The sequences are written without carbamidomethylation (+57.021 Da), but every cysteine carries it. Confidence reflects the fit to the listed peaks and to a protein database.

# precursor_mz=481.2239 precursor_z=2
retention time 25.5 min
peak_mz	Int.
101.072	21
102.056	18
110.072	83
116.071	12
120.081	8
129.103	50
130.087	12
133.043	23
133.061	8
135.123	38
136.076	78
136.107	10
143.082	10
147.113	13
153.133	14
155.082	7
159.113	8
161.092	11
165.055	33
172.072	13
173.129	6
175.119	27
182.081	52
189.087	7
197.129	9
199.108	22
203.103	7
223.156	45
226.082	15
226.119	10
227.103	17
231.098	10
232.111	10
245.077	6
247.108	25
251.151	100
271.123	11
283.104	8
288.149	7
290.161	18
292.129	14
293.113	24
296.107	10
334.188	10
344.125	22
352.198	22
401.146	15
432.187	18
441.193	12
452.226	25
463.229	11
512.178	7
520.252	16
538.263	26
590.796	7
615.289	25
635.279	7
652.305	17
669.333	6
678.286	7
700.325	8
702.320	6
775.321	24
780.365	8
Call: HLTEGNQY, probability 0.99
Molecular formula: C41H60N12O15; Theoretical neutral mass: 960.4301 Da; Precursor mass error: +3.3 ppm; Intensity explained: 47%; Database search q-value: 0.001; From protein: Titin (Ttn, A2ASS6); Protein positions: 19161-19168; Measured neutral mass: 960.433 Da; Order taken from the database: H1-L2, E4-G5
Fragment matches: {"y1": 182.081, "b2": 251.151, "b3": 352.198, "b5": 538.263, "b6": 652.305, "b7": 780.365, "y2-H2O": 292.129, "y2-NH3": 293.113, "b3-H2O": 334.188, "b4-H2O": 463.229, "b5-H2O": 520.252, "b6-NH3": 635.279, "a2": 223.156, "GN internal": 172.072, "TE-CO internal": 203.103, "TE internal": 231.098, "Q immonium": 101.072, "E immonium": 102.056, "H immonium": 110.072, "Y immonium": 136.076}

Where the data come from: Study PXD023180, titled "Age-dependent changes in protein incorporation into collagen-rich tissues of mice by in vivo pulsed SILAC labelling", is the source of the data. Sample species: Mus musculus. Experimental condition: treatment: pulsed SILAC heavy lysine diet. The proteins were cleaved with trypsin. Tandem mass spectra were obtained by HCD.